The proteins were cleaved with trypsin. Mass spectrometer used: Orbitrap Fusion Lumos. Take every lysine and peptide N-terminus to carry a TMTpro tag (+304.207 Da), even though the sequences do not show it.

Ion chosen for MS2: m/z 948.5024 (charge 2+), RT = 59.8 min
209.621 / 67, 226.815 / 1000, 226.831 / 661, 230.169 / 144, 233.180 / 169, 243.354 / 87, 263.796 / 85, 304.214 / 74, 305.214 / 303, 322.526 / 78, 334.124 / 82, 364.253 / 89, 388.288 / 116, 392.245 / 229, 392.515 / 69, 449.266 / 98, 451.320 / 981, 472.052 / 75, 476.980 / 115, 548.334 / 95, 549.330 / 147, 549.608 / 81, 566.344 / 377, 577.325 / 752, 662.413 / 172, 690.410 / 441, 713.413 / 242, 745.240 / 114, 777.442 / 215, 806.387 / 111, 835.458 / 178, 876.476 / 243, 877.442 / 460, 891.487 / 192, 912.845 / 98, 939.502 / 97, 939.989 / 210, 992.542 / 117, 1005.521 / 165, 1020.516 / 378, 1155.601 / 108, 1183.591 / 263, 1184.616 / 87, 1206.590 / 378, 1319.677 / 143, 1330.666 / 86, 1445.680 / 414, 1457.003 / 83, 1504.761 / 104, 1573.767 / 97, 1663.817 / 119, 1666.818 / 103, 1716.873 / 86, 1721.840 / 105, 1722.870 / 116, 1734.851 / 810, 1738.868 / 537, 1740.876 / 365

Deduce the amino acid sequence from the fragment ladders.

Precursor m/z 948.5024, charge 2+, neutral mass 1894.990 Da.

Here is the y series, read from the C-terminus and starting from water plus a proton (19.018):
y1 451.320: +432.302 = K(+304.21)
y2 566.344: +115.024 = D
y3 713.413: +147.069 = F
y4 876.476: +163.063 = Y
y5 1005.521: +129.045 = E
y7 1206.590: +201.069 = a gap consistent with N + S
y8 1319.677: +113.087 = L/I
y10 1504.761: +185.084 = a gap consistent with A + N, or G + Q
From the end of the y ladder to the whole peptide (MH+): 391.24 = S with the terminal +304.21

From the N-terminus, the b series, with one proton (1.007) as its origin:
b1 392.245: +391.238 = S with the terminal +304.21
b2 449.266: +57.021 = G
b3 577.325: +128.059 = Q
b4 690.410: +113.085 = L/I
b5 777.442: +87.032 = S
b6 891.487: +114.045 = N
b7 1020.516: +129.029 = E
b8 1183.591: +163.075 = Y
b9 1330.666: +147.075 = F
b10 1445.680: +115.014 = D
From the final b ion to the full peptide (MH+, water subtracted): 432.31 = K(+304.21)

Matched peptide: SGQISNEYFDK. Calculated mass: 1894.992 Da. Note that the steps do not separate L from I.

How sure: confident, 99%
Fragment assignments:
mz,ion
305.214,whole tag
364.253,a1+
392.245,b1+
449.266,b2+
451.320,y1+
548.334,y2-H2O+
549.330,a3+
566.344,y2+
577.325,b3+
662.413,a4+
690.410,b4+
713.413,y3+
777.442,b5+
876.476,y4+
891.487,b6+
939.502,p-H2O++
939.989,p-NH3++
1005.521,y5+
1020.516,b7+
1155.601,a8+
1183.591,b8+
1206.590,y7+
1319.677,y8+
1330.666,b9+
1445.680,b10+
1504.761,y10+